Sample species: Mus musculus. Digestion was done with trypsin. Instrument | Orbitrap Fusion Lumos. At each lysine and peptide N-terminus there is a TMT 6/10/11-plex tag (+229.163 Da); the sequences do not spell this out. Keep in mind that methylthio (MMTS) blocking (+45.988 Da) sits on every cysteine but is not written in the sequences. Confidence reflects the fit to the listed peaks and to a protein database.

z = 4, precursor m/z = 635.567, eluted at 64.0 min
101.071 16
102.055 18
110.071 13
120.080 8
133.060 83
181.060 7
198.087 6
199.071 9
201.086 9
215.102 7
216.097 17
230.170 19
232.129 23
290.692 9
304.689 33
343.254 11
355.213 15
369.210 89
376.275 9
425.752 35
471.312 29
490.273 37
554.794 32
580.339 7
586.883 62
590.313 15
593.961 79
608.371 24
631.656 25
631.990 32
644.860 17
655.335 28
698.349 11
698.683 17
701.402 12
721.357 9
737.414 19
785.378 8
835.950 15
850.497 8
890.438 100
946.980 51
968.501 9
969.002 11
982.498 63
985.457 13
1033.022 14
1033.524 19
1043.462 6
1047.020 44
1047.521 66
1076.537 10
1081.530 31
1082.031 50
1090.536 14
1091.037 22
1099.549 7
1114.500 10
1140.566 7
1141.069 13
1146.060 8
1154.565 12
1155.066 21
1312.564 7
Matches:
1. IQHELEEAEERADIAESQVN: 0.50
2. LQHELEEAEERADIAESQVN: 0.50
I/L variants: identical fragment masses.
Annotated peaks, assuming the first: imm. Q (101.071) | imm. E (102.055) | imm. H (110.071) | y1 (133.060) | internal SQ-H2O (198.087) | internal EA (201.086) | y2-NH3 (215.102) | internal SQ (216.097) | tag ion (230.170) | y2 (232.129) | b3++ (304.689) | b1 (343.254) | b4++ (369.210) | b5++ (425.752) | b2 (471.312) | b6++ (490.273) | b7++ (554.794) | b8++ (590.313) | b13+++ (593.961) | b3 (608.371) | b14+++ (631.656) | b14+++ iso1 (631.990) | b15+++ (655.335) | b16+++ (698.349) | b16+++ iso1 (698.683) | b4 (737.414) | b5 (850.497) | b13++ (890.438) | b14++ (946.980) | b15++ (982.498) | b16++ (1047.020) | b16++ iso1 (1047.521) | b17-H2O++ (1081.530) | b17-NH3++ (1082.031) | b17++ (1090.536) | b17++ iso1 (1091.037) | b18-NH3++ (1146.060) | b18++ (1154.565) | b18++ iso1 (1155.066)